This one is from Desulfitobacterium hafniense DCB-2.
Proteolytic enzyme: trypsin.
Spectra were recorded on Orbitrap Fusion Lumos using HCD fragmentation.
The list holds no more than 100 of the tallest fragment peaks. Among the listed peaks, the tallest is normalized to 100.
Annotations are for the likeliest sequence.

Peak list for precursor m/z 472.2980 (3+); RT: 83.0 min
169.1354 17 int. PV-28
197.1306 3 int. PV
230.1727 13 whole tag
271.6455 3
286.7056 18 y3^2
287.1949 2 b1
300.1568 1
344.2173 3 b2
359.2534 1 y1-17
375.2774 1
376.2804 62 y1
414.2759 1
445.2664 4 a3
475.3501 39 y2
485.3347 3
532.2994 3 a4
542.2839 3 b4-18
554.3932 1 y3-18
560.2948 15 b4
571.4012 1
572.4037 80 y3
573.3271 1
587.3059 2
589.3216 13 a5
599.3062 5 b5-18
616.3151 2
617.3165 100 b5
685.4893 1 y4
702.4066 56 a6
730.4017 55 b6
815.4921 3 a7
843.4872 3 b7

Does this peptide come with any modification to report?
Yes, the peptide is modified: a TMT 6/10/11-plex tag on the N-terminus and a TMT 6/10/11-plex tag on K10.

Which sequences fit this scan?
[+229.1629]-GGESGLIPVK[+229.1629] 0.99

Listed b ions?
b1, b2, b4, b5, b6 and b7.

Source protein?
Iron-sulfur cluster carrier protein (Dhaf_1985, B8FRB0), residues 93 to 102.

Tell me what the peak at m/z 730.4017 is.
The peak at m/z 730.4017 is assigned to b6, which represents the first 6 residues (GGESGL), charge 1+.